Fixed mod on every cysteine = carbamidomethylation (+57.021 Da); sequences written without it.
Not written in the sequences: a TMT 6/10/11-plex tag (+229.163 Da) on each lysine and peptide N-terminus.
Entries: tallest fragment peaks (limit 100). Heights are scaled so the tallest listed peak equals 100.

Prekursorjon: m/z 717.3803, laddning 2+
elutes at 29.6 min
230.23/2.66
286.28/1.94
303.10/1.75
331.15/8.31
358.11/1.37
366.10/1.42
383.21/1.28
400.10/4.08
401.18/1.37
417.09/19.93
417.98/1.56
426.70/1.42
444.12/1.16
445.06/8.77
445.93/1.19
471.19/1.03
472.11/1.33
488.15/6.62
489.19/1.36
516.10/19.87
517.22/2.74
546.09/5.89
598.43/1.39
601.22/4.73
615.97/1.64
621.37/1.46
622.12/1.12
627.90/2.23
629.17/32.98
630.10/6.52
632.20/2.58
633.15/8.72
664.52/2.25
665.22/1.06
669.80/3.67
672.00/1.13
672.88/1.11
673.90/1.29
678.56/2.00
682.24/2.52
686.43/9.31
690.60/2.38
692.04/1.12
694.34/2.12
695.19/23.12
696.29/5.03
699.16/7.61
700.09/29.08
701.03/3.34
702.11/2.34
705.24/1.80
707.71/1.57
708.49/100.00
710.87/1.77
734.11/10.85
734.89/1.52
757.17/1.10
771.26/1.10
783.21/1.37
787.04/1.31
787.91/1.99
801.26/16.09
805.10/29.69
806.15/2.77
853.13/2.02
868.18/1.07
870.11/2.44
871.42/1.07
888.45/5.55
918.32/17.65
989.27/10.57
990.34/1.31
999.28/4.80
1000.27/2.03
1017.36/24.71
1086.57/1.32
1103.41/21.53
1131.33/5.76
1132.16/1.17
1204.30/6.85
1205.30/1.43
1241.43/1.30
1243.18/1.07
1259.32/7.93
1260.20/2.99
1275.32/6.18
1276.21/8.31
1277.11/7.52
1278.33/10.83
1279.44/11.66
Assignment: TNAIATSENQR
Est. probability: 99%
Modifications: only the fixed ones; Bond coverage: 10 of 10; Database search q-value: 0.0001; Measured neutral mass: 1432.746 Da; Order not fixed by the main ion series: none
Ions assigned:
546.09: y4
633.15: y5
734.11: y6
805.10: y7
918.32: y8
989.27: y9
1103.41: y10
331.15: b1
445.06: b2
516.10: b3
629.17: b4
700.09: b5
801.26: b6
888.45: b7
1017.36: b8
1131.33: b9
1259.32: b10
400.10: y3-NH3
682.24: b5-H2O
999.28: b8-H2O
488.15: a3
601.22: a4
417.09: a2 or y3
708.49: precursor-H2O++
401.18: y3-NH3 isotope
445.93: b2 isotope
517.22: b3 isotope
630.10: b4 isotope
701.03: b5 isotope
806.15: y7 isotope
990.34: y9 isotope
1132.16: b9 isotope
1260.20: b10 isotope

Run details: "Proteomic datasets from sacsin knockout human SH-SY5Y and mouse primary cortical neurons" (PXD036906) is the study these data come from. In terms of species, the sample is from Mus musculus. The protein sample was treated with trypsin for digestion. Ions fragmented via CID. The fragment scans are low resolution (about ±0.5 m/z).